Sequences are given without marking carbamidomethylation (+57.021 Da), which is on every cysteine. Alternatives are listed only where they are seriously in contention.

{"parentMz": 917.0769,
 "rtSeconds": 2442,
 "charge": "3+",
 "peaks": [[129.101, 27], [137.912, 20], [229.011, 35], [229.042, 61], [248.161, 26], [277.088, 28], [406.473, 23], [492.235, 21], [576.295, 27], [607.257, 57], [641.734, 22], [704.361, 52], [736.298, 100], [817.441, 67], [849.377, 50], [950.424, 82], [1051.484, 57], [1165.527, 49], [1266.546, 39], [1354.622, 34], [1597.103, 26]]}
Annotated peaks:
y6+: 736.298
y8+: 950.424
b8+: 817.441
y9+: 1051.484
y5+: 607.257
b7+: 704.361
y7+: 849.377
y10+: 1165.527
y11+: 1266.546
int M[Oxidation]E: 277.088
y1-H2O+: 129.101
b6+: 576.295
y2+: 248.161
y4+: 492.235
Likeliest peptide: KSSSSVQLM[Oxidation]ESSESTNTTIEDEDTK [0.99]
PTMs: oxidation on M9 | Formula: C108H181N29O52S | Calculated monoisotopic mass: 2748.2131 Da | Precursor mass error: -1.5 ppm | Matched intensity: 76% | Protein: Isoform B of Calcium/calmodulin-dependent protein kinase type II subunit alpha (CAMK2A, Q9UQM7-2) | Residues: 331-355 | Organism: Homo sapiens | Measured neutral mass: 2748.209 Da | Stretches of unproven order: K1-V6, M9-S14, E22-D23, T24-K25

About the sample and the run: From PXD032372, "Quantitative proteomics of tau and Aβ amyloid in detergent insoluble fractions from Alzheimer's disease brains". Species of origin: Homo sapiens. Peptides were produced with trypsin as the protease. Instrument: Orbitrap Eclipse, HCD.